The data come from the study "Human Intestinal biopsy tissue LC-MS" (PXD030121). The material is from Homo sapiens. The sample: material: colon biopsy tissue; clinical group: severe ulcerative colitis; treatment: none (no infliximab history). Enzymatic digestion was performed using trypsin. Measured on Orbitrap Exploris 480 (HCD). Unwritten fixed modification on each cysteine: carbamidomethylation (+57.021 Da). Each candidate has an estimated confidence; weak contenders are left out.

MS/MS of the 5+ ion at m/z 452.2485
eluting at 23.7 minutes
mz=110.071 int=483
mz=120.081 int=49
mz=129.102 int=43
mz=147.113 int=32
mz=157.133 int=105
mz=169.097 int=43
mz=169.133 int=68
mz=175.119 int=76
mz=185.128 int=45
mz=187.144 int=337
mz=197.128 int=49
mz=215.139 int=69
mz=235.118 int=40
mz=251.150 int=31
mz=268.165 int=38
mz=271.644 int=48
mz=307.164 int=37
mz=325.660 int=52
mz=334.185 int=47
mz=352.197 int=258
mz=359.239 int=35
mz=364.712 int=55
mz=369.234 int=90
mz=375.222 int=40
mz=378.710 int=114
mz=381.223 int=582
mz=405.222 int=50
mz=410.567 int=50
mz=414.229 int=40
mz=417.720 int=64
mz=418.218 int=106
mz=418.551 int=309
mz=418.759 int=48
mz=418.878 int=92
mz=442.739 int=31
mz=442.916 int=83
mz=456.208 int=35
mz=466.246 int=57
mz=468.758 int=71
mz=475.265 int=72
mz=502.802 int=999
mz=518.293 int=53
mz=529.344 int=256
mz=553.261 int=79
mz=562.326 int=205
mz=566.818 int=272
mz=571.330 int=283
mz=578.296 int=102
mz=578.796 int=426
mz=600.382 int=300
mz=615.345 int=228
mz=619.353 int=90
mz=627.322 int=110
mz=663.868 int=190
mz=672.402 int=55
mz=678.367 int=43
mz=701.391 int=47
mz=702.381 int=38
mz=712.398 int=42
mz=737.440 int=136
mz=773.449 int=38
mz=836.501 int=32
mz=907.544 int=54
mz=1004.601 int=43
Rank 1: ALDDKPPPPPPPVGNRPSIHR
Confidence: 0.90
Mass error: -2.9 ppm
Bond coverage: 8 of 20
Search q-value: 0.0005
Organism: Homo sapiens
Observed mass: 2256.206 Da
Residues the ladder does not order: A1-L2, D3-P8, G14-H20
Peak labels: H immonium 110.071, a2 157.133, y1 175.119, b2 185.128, y11³⁺ 410.567, b8²⁺ 417.720, y12³⁺ 442.916, int(DDKP) 456.208, b9²⁺ 466.246, y8²⁺ 468.758, y13³⁺ 475.265, y9²⁺ 518.293, y10²⁺ 566.818, y11²⁺ 615.345, y12²⁺ 663.868, y13²⁺ 712.398